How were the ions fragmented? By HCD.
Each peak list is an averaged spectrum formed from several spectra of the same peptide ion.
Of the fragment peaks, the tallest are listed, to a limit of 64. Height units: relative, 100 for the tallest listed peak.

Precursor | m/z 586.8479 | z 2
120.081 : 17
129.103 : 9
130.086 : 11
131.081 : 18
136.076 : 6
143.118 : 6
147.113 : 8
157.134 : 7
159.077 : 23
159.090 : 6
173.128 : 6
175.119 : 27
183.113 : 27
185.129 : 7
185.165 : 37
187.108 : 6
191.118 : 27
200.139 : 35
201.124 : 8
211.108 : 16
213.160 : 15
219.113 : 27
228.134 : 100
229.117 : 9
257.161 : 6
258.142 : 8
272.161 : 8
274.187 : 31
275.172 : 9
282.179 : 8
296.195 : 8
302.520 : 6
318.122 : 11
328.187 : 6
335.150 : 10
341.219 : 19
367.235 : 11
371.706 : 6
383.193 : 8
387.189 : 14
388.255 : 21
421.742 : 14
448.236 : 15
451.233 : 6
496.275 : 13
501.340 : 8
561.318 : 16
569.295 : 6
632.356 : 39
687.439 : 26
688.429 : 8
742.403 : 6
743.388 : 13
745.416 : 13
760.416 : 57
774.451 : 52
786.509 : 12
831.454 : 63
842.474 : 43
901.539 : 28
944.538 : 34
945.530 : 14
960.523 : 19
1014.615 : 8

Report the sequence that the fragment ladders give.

Precursor neutral mass is 1171.681 Da (m/z 586.8479, charge state 2+).

Beginning at water plus a proton (19.018), read the y ions from the C-terminus:
y1 147.113: +128.095 = K
y2 275.172: +128.059 = Q
y3 388.255: +113.083 = L/I
y4 501.340: +113.085 = L/I
y ion 687.439: +186.099 = possibly W, or S + V (order not shown)
y ion 786.509: +99.070 = V
y ion 901.539: +115.030 = D
y ion 1014.615: +113.076 = L/I
Whole peptide (MH+) minus the last y ion: 158.07 = possibly A + S, or G + T (order not shown)

b series, read from the N-terminus, starting from a proton (1.007):
b2 159.077: +158.070 = possibly A + S, or G + T (order not shown)
b3 272.161: +113.084 = L/I
b4 387.189: +115.028 = D

From these steps alone: (158.070 Da)LDV(186.099 Da)LLQK. Any L could be I.

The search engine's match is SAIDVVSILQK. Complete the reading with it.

158.070 = SA (calculated 158.069)
186.099 = VS (calculated 186.100)
Whole peptide: calculated 1171.681 Da, measured 1171.681.

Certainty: almost certain, 99%
Ions assigned: 129.103 y1-H2O, 130.086 y1-NH3, 131.081 a2, 147.113 y1, 159.077 b2, 257.161 y2-H2O, 258.142 y2-NH3, 272.161 b3, 275.172 y2, 387.189 b4, 388.255 y3, 501.340 y4, 687.439 y6, 786.509 y7, 901.539 y8, 1014.615 y9